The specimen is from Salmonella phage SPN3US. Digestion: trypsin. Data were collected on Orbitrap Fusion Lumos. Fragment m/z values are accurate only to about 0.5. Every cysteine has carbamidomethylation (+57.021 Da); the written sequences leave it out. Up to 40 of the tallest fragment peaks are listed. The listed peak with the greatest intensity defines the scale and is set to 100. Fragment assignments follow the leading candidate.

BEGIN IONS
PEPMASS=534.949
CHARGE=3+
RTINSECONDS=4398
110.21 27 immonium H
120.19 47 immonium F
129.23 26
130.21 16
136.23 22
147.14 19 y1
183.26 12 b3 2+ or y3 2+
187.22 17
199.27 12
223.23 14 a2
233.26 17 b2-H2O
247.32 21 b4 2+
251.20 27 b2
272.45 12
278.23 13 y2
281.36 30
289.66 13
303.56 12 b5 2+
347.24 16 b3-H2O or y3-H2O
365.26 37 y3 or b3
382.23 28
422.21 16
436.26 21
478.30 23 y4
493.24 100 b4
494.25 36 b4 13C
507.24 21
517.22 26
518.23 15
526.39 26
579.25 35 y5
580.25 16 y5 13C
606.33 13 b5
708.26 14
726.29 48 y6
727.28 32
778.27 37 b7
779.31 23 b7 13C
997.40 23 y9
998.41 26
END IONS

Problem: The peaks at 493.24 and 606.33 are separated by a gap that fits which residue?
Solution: The distance between the peaks is 113.09, which fits the residue mass of leucine or isoleucine (L/I), 113.08.

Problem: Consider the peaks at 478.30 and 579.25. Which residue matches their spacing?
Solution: It works out to 100.95, which fits threonine (T) (residue mass 101.05).

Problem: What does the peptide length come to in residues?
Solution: 14 amino acid residues.

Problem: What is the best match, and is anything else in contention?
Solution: HINQIGDVFTLSMK
Posterior probability: 99%